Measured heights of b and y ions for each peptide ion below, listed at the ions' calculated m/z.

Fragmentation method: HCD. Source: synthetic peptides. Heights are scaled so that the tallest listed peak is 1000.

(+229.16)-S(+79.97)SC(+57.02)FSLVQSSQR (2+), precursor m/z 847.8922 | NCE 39
175.119=1000 (y1)
904.485=270 (y8)
704.369=240 (y6)
477.242=230 (y4)
397.169=200 (b1)
605.300=170 (y5)
390.210=160 (y3)
817.453=160 (y7)
1051.553=160 (y9)
1298.616=160 (y11)
303.178=120 (y2)
644.231=70 (b3)

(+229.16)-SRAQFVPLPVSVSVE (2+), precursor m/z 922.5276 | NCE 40
564.840=1000 (b8^2)
508.298=800 (b7^2)
1128.673=350 (b8)
918.536=340 (b6)
613.366=290 (b9^2)
662.901=260 (b10^2)
819.467=190 (b5)
706.417=170 (b11^2)
148.060=130 (y1)
247.129=90 (y2)
473.303=60 (b2)
1015.589=60 (b7)
672.399=40 (b4)
544.340=30 (b3)
334.161=20 (y3)
716.383=20 (y7)
1324.794=20 (b10)
1411.826=20 (b11)
317.202=10 (b1)
755.951=10 (b12^2)
799.467=10 (b13^2)

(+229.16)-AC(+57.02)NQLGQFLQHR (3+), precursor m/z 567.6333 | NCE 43
461.238=1000 (b2)
175.119=920 (y1)
575.281=880 (b3)
703.339=880 (b4)
301.207=870 (b1)
885.469=780 (y7)
700.389=490 (y5)
440.236=420 (y3)
553.320=410 (y4)
312.178=360 (y2)
828.448=150 (y6)
816.424=120 (b5)
873.445=100 (b6)
998.553=80 (y8)
1001.504=60 (b7)

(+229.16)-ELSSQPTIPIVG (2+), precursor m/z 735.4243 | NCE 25
1085.604=1000 (b8)
385.245=950 (y4)
774.419=320 (b5)
972.520=130 (b7)
175.108=50 (y2)
696.429=40 (y7)
288.192=20 (y3)
498.329=20 (y5)
646.361=20 (b4)
1295.741=20 (b10)
559.329=10 (b3)

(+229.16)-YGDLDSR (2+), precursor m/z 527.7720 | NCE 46
262.151=1000 (y2)
175.119=450 (y1)
565.282=420 (b3)
490.262=110 (y4)
793.393=90 (b5)
393.234=80 (b1)
450.255=60 (b2)
678.366=40 (b4)
662.310=30 (y6)
377.178=20 (y3)
605.289=20 (y5)

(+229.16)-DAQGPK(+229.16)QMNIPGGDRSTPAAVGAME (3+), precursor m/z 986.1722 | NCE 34
714.887=1000 (b9^2)
771.429=440 (b10^2)
345.197=430 (b1)
1415.658=390 (y15)
592.345=290 (b7^2)
279.101=250 (y2)
544.293=230 (b3)
657.866=180 (b8^2)
1089.536=170 (y11)
416.234=150 (b2)
601.314=150 (b4)
528.316=130 (b6^2)
148.060=120 (y1)
934.490=90 (b14^2)
1190.626=70 (b19^2)
1226.144=70 (b20^2)
1428.767=70 (b9)
745.355=50 (y8)
1055.625=40 (b6)
1178.601=40 (y21^2)
1275.679=40 (b21^2)
1304.189=40 (b22^2)
1306.660=40 (y24^2)
1339.708=40 (b23^2)
1642.785=40 (y17)
848.466=30 (b12^2)
1106.581=30 (b17^2)
1318.606=30 (y14)
1541.851=30 (b10)
876.977=20 (b13^2)

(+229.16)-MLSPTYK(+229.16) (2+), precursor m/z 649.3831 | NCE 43
361.211=1000 (b1)
376.276=400 (y1)
474.295=400 (b2)
737.440=300 (y4)
561.327=280 (b3)
539.339=220 (y2)
824.472=120 (y5)
937.556=50 (y6)
759.427=40 (b5)
922.491=10 (b6)